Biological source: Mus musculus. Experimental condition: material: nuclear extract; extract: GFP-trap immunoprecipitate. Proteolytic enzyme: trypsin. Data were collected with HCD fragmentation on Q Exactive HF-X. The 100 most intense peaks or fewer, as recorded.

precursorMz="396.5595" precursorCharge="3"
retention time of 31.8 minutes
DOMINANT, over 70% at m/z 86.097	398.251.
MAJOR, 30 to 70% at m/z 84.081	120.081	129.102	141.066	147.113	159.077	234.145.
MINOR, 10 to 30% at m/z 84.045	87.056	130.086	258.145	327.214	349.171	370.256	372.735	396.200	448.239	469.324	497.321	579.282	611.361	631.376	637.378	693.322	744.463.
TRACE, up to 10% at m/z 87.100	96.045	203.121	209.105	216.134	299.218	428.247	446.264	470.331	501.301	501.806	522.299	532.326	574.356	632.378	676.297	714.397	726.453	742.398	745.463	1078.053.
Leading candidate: GESGILGKEGLK 99%
Mods: none; Theoretical neutral mass: 1186.6558 Da; Mass error: +0.8 ppm; Explained intensity: 47%; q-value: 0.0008; Species: Mus musculus
Peak annotations:
| m/z | ion |
|---|---|
| 147.11 | y1 |
| 446.26 | y4 |
| 574.36 | y5 |
| 631.38 | y6 |
| 744.46 | y7 |
| 372.74 | y7^2 |
| 501.30 | y10^2 |
| 742.40 | b8 |
| 129.10 | y1-H2O |
| 130.09 | y1-NH3 |
| 428.25 | y4-H2O |
| 726.45 | y7-H2O |
| 159.08 | a2 |
| 258.15 | internal-SGI |
| 84.05 | E-H2O immonium |
| 84.08 | K-NH3 immonium |
| 86.10 | L/I immonium |
| 87.10 | L/I immonium M+1 |
| 501.81 | y10^2 M+1 |
| 632.38 | y6 M+1 |
| 745.46 | y7 M+1 |
Another precursor seems to contribute: RGLAVNMVDSK, 3+, precursor 397.22. Ions: y2 234.15, b3 327.21, y3 349.17, b4 398.25, y4 448.24, b5 497.32, y5 579.28, b6 611.36, y6 693.32